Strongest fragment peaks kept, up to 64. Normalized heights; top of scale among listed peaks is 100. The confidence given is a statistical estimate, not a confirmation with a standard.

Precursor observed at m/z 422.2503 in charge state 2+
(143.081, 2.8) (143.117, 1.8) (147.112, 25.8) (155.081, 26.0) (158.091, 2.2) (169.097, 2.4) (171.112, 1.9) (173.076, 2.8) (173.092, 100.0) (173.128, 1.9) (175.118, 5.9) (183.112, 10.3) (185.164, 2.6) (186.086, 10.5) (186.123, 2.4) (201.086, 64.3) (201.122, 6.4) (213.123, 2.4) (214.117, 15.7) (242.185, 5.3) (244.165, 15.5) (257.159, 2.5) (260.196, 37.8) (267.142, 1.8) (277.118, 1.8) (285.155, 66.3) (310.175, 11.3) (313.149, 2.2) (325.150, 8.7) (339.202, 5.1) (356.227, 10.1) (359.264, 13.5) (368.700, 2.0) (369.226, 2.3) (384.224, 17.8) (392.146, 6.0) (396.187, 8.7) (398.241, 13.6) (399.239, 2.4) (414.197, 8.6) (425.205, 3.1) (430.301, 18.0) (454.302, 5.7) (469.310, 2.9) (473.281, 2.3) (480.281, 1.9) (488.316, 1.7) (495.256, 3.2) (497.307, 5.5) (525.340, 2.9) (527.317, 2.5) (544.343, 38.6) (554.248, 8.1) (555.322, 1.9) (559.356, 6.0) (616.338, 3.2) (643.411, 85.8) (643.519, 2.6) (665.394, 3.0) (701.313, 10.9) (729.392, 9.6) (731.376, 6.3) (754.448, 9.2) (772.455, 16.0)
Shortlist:
1) AEVNAVLK (confidence 99%)
Modified residues: none | Elemental formula: C37H66N10O12 | Calculated mass: 842.4862 Da | Mass error: -0.1 ppm | Matched intensity: 72% | Backbone bonds with an ion: 7 of 7 | Protein: Chemotaxis protein (B9G79_06760, A0A1Z3N797) | Residues: 87-94 | Species: Bdellovibrio bacteriovorus
Fragment matches:
m/z 173.092: a2
m/z 643.411: y6
m/z 285.155: internal-VNA
m/z 201.086: b2
m/z 544.343: y5
m/z 260.196: y2
m/z 147.112: y1
m/z 430.301: y4
m/z 384.224: internal-VNAV
m/z 772.455: y7
m/z 214.117: internal-VN
m/z 398.241: internal-NAVL
m/z 359.264: y3
m/z 186.086: internal-NA
m/z 754.448: y7-H2O
m/z 396.187: b4-H2O
m/z 414.197: b4
m/z 242.185: y2-H2O
m/z 527.317: y5-NH3
m/z 186.123: internal-VN-CO
m/z 158.091: internal-NA-CO
m/z 171.112: internal-AV
m/z 143.117: internal-AV-CO

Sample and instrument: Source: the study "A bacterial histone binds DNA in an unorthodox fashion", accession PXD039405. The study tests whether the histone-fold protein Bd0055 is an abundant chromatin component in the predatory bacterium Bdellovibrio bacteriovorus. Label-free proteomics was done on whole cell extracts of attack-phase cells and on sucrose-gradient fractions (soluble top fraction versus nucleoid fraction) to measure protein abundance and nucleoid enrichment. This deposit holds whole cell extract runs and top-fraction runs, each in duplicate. Recorded for this sample: organism: Bdellovibrio bacteriovorus; material: cells; extract: whole cell extract; method: Q Exactive, HCD, 120 min gradient. Proteins were proteolysed with trypsin. Fragmentation was done with HCD.